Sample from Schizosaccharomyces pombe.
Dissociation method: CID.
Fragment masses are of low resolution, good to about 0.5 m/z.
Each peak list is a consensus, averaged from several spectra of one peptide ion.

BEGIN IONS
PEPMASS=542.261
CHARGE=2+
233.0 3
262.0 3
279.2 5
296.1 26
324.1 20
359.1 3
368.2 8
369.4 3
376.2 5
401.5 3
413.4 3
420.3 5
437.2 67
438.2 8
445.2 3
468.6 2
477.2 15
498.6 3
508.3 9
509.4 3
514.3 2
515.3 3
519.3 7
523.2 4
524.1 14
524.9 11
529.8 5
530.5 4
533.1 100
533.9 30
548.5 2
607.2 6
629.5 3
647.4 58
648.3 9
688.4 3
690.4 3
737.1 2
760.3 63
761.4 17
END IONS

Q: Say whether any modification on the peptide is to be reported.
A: Yes. Modification(s): carbamidomethylation on C1.

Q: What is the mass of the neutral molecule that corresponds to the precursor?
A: 1082.507 Da [(m/z − 1.00728) × 2].

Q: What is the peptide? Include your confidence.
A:
1. C(+57.02)YLVATNDK [0.99]

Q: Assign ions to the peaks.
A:
533.1	precursor-H2O^2
437.2	b3
760.3	y7
647.4	y6
296.1	a2
324.1	b2
761.4	y7 isotope
477.2	y4
648.3	y6 isotope
508.3	a4
438.2	b3 isotope
607.2	b5
376.2	y3
262.0	y2
359.1	y3-NH3
690.4	b6-H2O

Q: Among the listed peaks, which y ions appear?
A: y2, y3, y4, y6 and y7.

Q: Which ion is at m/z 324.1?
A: The ion at m/z 324.1 is b2, corresponding to the first 2 residues (CY), charge 1+.